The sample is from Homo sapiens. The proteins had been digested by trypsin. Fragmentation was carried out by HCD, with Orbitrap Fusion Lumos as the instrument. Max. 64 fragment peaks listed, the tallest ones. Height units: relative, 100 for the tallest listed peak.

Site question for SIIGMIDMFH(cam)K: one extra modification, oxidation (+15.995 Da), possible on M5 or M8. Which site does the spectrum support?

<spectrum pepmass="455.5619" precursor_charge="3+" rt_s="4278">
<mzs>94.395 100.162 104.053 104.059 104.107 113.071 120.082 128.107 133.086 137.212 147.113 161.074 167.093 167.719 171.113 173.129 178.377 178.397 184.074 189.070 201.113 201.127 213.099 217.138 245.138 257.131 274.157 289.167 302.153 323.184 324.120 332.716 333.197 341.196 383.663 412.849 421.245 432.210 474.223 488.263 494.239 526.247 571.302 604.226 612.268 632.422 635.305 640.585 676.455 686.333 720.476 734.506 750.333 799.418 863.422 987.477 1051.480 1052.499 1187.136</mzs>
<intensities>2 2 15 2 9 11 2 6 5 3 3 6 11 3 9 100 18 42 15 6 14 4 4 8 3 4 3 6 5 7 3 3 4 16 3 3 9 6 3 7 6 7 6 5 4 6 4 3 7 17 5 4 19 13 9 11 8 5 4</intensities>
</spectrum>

Judged by y6 2+ at 432.210, y5 at 750.333 and y6 at 863.422, the fit is to M8 and not to M5. Modified at M8: SIIGMIDM(ox)FH(cam)K.

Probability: 90%
Assigned peaks: 173.129 a2, 750.333 y5, 686.333 y5-CH4SO, 341.196 y2, 104.053 M immonium, 799.418 y6-CH4SO, 987.477 y8-CH4SO, 863.422 y6, 1051.480 y8, 526.247 y8 2+, 488.263 y3, 323.184 y2-H2O, 432.210 y6 2+, 571.302 y4-CH4SO, 604.226 internal DM(ox)FH(cam), 635.305 y4, 201.127 b2, 147.113 y1, 120.082 F immonium